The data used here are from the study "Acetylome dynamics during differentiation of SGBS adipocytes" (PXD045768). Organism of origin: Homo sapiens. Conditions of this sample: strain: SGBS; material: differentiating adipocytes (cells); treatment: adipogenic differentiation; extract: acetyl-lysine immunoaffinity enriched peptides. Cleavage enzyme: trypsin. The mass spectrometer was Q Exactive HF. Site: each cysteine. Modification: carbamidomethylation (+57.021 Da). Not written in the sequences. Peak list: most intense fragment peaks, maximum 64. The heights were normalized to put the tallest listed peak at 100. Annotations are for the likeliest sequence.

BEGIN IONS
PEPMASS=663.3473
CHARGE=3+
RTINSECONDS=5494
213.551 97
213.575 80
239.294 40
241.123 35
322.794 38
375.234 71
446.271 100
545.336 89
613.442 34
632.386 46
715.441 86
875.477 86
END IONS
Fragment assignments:
- 375.234: y3
- 446.271: y4
- 545.336: y5
- 715.441: y6
- 875.477: y7
Putative peptide: SLHTLFGDELCK[+42.0106]VASLR [very likely]
Error: +0.2 ppm | Intensity explained: 54% | Bonds covered: 5 of 16 | Protein: Albumin (ALB, P02769) | Observed mass: 1987.020 Da | Order not fixed by the main ion series: S1-L10, S15-R17